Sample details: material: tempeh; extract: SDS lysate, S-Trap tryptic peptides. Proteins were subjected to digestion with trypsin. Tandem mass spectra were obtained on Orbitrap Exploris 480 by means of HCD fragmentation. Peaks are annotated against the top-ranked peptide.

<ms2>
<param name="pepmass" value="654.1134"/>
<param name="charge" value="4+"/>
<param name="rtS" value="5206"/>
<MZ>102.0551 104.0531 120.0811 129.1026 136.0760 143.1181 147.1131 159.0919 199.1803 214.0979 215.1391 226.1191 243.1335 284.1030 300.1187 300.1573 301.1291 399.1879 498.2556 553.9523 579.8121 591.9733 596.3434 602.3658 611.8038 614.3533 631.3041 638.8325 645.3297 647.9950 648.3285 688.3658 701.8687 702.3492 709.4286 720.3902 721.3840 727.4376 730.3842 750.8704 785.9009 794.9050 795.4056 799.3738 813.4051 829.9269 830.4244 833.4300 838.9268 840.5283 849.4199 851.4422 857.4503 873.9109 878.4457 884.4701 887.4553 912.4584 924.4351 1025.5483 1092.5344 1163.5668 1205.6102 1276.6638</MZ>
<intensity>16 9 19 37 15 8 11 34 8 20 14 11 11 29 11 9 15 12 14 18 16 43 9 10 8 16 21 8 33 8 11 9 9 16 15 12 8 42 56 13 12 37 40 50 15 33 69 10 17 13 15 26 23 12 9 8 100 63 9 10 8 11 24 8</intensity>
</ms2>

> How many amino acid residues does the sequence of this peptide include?
Length: 25 residues.

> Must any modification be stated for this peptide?
No modification to report.

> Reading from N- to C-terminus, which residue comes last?
Lysine (K).

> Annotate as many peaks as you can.
y1+ 147.1131
y6+ 631.3041
y7+ 702.3492
y8+ 849.4199
y10+ 1092.5344
y11+ 1163.5668
y12+ 1276.6638
y12++ 638.8325
y13++ 688.3658
y15++ 795.4056
y16++ 838.9268
y17++ 887.4553
y17+++ 591.9733
b6+ 614.3533
b7+ 727.4376
b8+ 840.5283
y1-H2O+ 129.1026
y16-H2O++ 829.9269
y16-NH3++ 830.4244
y17-H2O++ 878.4457
b6-H2O+ 596.3434
b7-H2O+ 709.4286
a1+ 102.0551
int(PSD) 300.1187
int(IAD) 300.1573
int(PSDV) 399.1879
int(PSDVV) 498.2556
immonium F 120.0811

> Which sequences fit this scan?
EKGVSLLLPSDVVIADKFAPDANSK, firm

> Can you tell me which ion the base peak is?
Peak m/z 887.4553 -> y17++: the last 17 residues (PSDVVIADKFAPDANSK), charge 2+.

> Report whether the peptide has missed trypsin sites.
2 left uncut: after K2 and K17.

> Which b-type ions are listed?
b6, b7 and b8.

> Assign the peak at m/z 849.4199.
What appears at m/z 849.4199 is y8+, namely the last 8 residues (FAPDANSK), charge 1+.